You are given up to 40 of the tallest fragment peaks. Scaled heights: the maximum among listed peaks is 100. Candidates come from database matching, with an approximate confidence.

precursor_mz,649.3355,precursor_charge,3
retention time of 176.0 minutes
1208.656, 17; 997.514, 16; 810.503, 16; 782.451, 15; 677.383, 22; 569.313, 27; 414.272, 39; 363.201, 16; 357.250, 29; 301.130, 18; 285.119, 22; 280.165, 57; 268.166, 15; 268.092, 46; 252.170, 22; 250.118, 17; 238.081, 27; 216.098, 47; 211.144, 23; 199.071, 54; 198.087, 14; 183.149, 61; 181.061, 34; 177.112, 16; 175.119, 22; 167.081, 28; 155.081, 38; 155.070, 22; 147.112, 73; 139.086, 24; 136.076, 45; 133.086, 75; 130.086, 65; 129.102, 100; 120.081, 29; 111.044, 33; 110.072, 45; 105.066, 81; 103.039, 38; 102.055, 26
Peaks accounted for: 147.112: y1 +K, 357.250: y3 +PL, 414.272: y4 +G, 810.503: y8, 677.383: y12++, 782.451: y14++ +PI, 216.098: b2 +SQ, 129.102: y1-H2O, 130.086: y1-NH3, 198.087: b2-H2O, 199.071: b2-NH3, 285.119: b3-H3PO4, 268.166: internal LGP
Sequence: SQS[+79.9663]PINC[+57.0215]IRPSVLGPLK
Probability correct: 0.90
Other contenders: none
PTMs: phosphorylation on S3 and carbamidomethylation on C7; Monoisotopic mass: 1944.9856 Da; Precursor mass error: -0.5 ppm; Matched intensity: 36%; Cleavages seen: 7 of 16; Protein match: PPP2R1A-PPP2R2A-interacting phosphatase regulator 1 (PABIR1, Q96E09); Organism: Homo sapiens; Neutral mass: 1944.985 Da; Order not shown by the fragments: S1-Q2, P4-I5, N6-R9, P10-L13, P15-L16

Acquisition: The sample was obtained from Homo sapiens. The peptides result from digestion with trypsin. Mass spectrometer: Q Exactive Plus. Fragmentation method: HCD.